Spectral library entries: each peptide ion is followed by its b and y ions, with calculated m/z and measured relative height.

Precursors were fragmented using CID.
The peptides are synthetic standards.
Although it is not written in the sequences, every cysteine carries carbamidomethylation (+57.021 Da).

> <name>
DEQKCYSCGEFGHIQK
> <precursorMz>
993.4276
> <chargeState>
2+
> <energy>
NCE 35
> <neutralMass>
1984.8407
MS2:
mass=1839.743; ab=1; id=b15
mass=1741.778; ab=1; id=y14
mass=1711.684; ab=26; id=b14
mass=1613.720; ab=7; id=y13
mass=1598.600; ab=17; id=b13
mass=1485.625; ab=74; id=y12
mass=1461.541; ab=8; id=b12
mass=1404.520; ab=11; id=b11
mass=1325.594; ab=57; id=y11
mass=1257.451; ab=18; id=b10
mass=1162.531; ab=73; id=y10
mass=1128.408; ab=4; id=b9
mass=1075.499; ab=30; id=y9
mass=1071.387; ab=8; id=b8
mass=935.914; ab=100; id=y15++
mass=920.375; ab=69; id=b15++
mass=915.468; ab=33; id=y8
mass=911.356; ab=25; id=b7
mass=871.393; ab=40; id=y14++
mass=858.447; ab=5; id=y7
mass=856.346; ab=17; id=b14++
mass=824.324; ab=20; id=b6
mass=807.364; ab=48; id=y13++
mass=799.804; ab=20; id=b13++
mass=743.316; ab=7; id=y12++
mass=731.274; ab=4; id=b12++
mass=729.404; ab=39; id=y6
mass=702.763; ab=2; id=b11++
mass=663.301; ab=2; id=y11++
mass=661.261; ab=21; id=b5
mass=629.229; ab=1; id=b10++
mass=582.336; ab=21; id=y5
mass=538.253; ab=1; id=y9++
mass=536.197; ab=1; id=b8++
mass=525.314; ab=9; id=y4
mass=501.230; ab=4; id=b4
mass=458.238; ab=1; id=y8++
mass=388.255; ab=10; id=y3
mass=373.135; ab=8; id=b3

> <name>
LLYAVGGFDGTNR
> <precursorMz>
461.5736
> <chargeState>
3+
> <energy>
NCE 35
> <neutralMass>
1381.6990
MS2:
mass=936.483; ab=3; id=b9
mass=922.438; ab=1; id=y9
mass=823.369; ab=2; id=y8
mass=821.456; ab=18; id=b8
mass=766.348; ab=2; id=y7
mass=709.326; ab=2; id=y6
mass=674.387; ab=44; id=b7
mass=635.315; ab=21; id=y12++
mass=617.366; ab=14; id=b6
mass=578.773; ab=100; id=y11++
mass=562.258; ab=59; id=y5
mass=560.344; ab=97; id=b5
mass=497.241; ab=6; id=y10++
mass=461.276; ab=6; id=b4
mass=447.231; ab=70; id=y4
mass=412.188; ab=29; id=y8++
mass=390.239; ab=39; id=b3
mass=390.210; ab=39; id=y3
mass=355.167; ab=15; id=y6++
mass=289.162; ab=9; id=y2
mass=281.633; ab=10; id=y5++
mass=227.175; ab=88; id=b2
mass=224.119; ab=4; id=y4++
mass=175.119; ab=33; id=y1
mass=145.085; ab=1; id=y2++

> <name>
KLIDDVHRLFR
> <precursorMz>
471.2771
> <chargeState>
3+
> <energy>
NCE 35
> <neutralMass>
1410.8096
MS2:
mass=942.527; ab=1; id=y7
mass=827.500; ab=1; id=y6
mass=728.431; ab=1; id=y5
mass=642.365; ab=100; id=y10++
mass=619.356; ab=6; id=b10++
mass=591.373; ab=5; id=y4
mass=585.823; ab=85; id=y9++
mass=585.324; ab=14; id=b5
mass=545.822; ab=4; id=b9++
mass=529.281; ab=20; id=y8++
mass=489.280; ab=3; id=b8++
mass=471.767; ab=2; id=y7++
mass=470.297; ab=1; id=b4
mass=435.271; ab=7; id=y3
mass=414.254; ab=90; id=y6++
mass=411.229; ab=4; id=b7++
mass=355.270; ab=5; id=b3
mass=342.700; ab=9; id=b6++
mass=322.187; ab=4; id=y2
mass=296.190; ab=3; id=y4++
mass=242.186; ab=3; id=b2
mass=218.139; ab=1; id=y3++
mass=175.119; ab=11; id=y1